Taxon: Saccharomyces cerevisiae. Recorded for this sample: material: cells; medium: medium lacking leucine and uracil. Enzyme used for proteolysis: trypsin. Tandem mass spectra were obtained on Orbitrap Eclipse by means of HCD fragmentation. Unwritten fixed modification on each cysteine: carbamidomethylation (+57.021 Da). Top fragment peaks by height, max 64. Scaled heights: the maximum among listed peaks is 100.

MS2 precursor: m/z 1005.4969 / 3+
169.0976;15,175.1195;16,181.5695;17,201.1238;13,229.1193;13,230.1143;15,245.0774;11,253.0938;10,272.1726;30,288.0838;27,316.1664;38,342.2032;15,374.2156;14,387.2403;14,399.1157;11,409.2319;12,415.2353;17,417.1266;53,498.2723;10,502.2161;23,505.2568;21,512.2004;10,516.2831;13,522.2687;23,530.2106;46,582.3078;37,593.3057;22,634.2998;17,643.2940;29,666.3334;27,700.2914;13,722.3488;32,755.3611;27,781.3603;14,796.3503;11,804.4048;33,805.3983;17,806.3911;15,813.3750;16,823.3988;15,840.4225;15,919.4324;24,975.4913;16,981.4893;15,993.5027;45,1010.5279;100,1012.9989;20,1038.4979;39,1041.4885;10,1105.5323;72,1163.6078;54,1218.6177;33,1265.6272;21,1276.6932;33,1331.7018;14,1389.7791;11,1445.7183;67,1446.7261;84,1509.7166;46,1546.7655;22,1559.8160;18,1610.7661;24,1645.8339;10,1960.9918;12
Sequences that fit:
1. DGDEIIIDADNNK[+42.0106]IDLLVSDK[+42.0106]EMAQR	probable
Modifications: acetylation on K13 and acetylation on K21
Elemental formula: C126H208N34O49S
Mass error: +4.6 ppm
Intensity explained: 35%
Bond coverage: 15 of 25
Protein: Dihydroxy-acid dehydratase, mitochondrial (ILV3, P39522)
Protein positions: 526-551
Precursor neutral mass: 3013.469 Da
Order not fixed by the main ion series: D1-D3, I7-K13, V18-S19, A24-Q25
Matched peaks: y1 175.1195, b3 288.0838, int. IID 342.2032, y3 374.2156, b4-H2O 399.1157, b4 417.1266, a5 502.2161, y4 505.2568, b5-H2O 512.2004, b5 530.2106, y5 634.2998, b6 643.2940, y6 804.4048, y7 919.4324, y9 1105.5323, y10 1218.6177, y11 1331.7018, y12 1446.7261, y13 1559.8160